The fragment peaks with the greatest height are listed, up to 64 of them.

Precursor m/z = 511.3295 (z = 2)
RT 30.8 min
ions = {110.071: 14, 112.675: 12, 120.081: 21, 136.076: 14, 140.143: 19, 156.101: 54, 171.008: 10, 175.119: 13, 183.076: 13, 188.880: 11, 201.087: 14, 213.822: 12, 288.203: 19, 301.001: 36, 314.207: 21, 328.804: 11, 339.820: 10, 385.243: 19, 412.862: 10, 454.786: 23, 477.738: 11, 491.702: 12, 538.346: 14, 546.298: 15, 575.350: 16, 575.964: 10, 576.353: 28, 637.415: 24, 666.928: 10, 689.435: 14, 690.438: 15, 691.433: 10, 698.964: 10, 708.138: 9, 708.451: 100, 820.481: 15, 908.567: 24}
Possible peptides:
- IK[Lactyl]AVLHIR | 90%
Modifications: lactylation on K2 | Elemental formula: C47H84N14O11 | Monoisotopic mass: 1020.6444 Da | Measured neutral mass: 1020.644 Da | Residues the ladder does not order: L5-H6
Peak identities: {"y6": 708.451, "y5": 637.415, "y7": 908.567, "y7^2": 454.786, "b2": 314.207, "b3": 385.243, "y2": 288.203, "y4": 538.346, "immonium H": 110.071, "y1": 175.119}

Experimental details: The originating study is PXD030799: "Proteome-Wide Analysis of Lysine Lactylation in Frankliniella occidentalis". Organism of origin: Frankliniella sp. BIOUG14947-G11. Proteins were proteolysed with trypsin. Acquisition details: instrument Q Exactive HF, fragmentation HCD.